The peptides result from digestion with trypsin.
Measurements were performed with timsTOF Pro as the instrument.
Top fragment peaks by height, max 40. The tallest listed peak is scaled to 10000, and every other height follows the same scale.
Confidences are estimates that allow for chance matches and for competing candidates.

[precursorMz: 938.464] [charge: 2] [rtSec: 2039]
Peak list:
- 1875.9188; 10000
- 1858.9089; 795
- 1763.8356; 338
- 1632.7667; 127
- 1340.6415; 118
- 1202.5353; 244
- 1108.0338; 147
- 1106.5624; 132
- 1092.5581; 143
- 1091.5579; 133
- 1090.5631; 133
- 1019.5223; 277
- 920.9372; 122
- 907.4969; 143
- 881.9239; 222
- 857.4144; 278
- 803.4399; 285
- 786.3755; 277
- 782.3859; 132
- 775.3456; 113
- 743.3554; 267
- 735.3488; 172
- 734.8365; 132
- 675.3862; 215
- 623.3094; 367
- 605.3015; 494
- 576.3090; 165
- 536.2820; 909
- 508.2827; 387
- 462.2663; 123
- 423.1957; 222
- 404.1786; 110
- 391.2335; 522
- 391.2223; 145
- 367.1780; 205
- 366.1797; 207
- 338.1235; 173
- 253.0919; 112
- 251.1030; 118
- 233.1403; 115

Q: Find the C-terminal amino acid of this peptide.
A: K, that is, lysine.

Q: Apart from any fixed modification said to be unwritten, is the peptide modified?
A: No, nothing to report.

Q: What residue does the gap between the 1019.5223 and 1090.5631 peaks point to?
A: The distance between the peaks is 71.0408, which fits the residue mass of alanine (A), 71.0371.

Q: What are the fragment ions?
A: [(233.1403, "b2-18"), (366.1797, "b3"), (391.2335, "y3"), (423.1957, "b4"), (462.2663, "y4"), (536.2820, "b5"), (576.3090, "y5"), (605.3015, "b6-18"), (623.3094, "b6"), (675.3862, "y6"), (734.8365, "b15-17^2"), (743.3554, "b15^2"), (786.3755, "b7"), (803.4399, "y8"), (857.4144, "b8"), (881.9239, "y17^2"), (1019.5223, "y10"), (1090.5631, "y11"), (1091.5579, "y11 M+1"), (1092.5581, "y11 M+2"), (1340.6415, "y13"), (1632.7667, "b16"), (1875.9188, "prec")]

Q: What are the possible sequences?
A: LHDGLSYADTGAVNAFPK
Estimated confidence: secure, 99%
Other contenders: -

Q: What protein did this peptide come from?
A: Zinc-dependent metalloprotease, MMP subfamily 2 (CCNA_03467, A0A0H3CF07), residues 188 to 205.